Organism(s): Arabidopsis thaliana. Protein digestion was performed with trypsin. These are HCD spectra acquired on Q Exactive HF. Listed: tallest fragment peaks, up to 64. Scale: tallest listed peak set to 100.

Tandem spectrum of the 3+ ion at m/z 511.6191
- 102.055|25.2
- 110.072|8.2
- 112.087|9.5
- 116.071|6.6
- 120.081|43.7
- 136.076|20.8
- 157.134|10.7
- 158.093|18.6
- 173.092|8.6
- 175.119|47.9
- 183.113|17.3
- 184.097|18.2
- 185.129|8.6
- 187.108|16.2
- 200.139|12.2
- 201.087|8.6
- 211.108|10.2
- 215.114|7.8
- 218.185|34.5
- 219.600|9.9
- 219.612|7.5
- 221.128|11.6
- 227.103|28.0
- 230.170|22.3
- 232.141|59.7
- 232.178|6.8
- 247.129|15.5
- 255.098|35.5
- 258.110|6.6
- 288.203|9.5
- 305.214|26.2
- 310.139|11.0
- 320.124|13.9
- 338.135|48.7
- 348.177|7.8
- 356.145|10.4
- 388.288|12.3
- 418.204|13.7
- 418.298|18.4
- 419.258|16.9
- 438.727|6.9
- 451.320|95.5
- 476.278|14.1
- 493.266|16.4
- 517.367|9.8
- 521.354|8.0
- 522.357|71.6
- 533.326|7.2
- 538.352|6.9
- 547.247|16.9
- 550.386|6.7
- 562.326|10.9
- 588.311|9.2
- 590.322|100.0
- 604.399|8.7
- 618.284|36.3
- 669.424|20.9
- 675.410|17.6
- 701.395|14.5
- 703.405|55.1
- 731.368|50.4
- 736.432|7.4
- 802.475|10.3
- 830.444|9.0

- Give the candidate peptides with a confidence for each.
  [+304.2071]-NGNLVLAEADGR
Probability correct: 0.99

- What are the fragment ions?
  imm E at 102.055; imm R-NH3 at 112.087; y(1)-NH3 at 158.093; y(1) at 175.119; y(2)-NH3 at 215.114; y(2) at 232.141; cleaved tag at 305.214; y(4) at 418.204; b(1) at 419.258; b(2) at 476.278; y(5) at 547.247; a(3) at 562.326; b(3) at 590.322; y(6) at 618.284; a(4) at 675.410; b(4) at 703.405; y(7) at 731.368; b(5) at 802.475; y(8) at 830.444